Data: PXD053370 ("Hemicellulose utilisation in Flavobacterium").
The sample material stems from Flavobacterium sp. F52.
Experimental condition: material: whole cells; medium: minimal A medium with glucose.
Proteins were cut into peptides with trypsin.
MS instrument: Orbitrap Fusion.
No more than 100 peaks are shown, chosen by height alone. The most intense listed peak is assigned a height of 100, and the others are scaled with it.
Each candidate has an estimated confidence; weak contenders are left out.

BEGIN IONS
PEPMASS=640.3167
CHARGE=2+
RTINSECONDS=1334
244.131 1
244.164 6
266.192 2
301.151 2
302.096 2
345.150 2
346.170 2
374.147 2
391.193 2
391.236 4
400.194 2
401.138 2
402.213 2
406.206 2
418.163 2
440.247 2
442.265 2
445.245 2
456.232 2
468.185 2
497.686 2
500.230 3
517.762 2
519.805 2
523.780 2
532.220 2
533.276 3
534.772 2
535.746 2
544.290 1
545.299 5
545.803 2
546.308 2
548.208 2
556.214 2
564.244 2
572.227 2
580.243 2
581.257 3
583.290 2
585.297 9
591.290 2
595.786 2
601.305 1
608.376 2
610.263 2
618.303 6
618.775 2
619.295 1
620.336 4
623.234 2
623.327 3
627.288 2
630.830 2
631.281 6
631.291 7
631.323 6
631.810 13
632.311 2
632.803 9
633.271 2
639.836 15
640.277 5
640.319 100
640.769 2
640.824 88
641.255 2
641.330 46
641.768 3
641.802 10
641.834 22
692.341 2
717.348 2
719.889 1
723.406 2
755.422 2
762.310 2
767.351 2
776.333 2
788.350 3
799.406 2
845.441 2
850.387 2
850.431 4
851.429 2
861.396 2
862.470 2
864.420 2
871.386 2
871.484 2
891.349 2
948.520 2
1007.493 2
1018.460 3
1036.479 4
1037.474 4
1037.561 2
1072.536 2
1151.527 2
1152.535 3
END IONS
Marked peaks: 244.164 [y2 +PK]; 391.236 [y3 +F]; 620.336 [y5 +QT]; 850.431 [y7 +TE]; 1151.527 [y9 +DW]; 244.131 [b2 +KD]; 788.350 [b6]; 1036.479 [b8 +TF]; 871.386 [b7-H2O]; 1018.460 [b8-H2O]; 402.213 [a3]; 631.323 [precursor-H2O(2+)]; 631.810 [precursor-NH3(2+)]; 640.319 [precursor(2+)]; 632.311 [precursor-NH3(2+) iso1]; 640.824 [precursor(2+) iso1]; 641.330 [precursor(2+) iso2]; 641.834 [precursor(2+) iso3]; 851.429 [y7 iso1]; 1037.474 [b8 iso1]
Plausible peptides:
1. KDWTEQTFPK (0.99)
PTMs: none
Calculated monoisotopic mass: 1278.6245 Da
Precursor error: -4.4 ppm
Intensity explained: 61%
Bond coverage: 7 of 9
Neutral mass: 1278.619 Da
Residues whose order the peaks leave open: T4-E5, P9-K10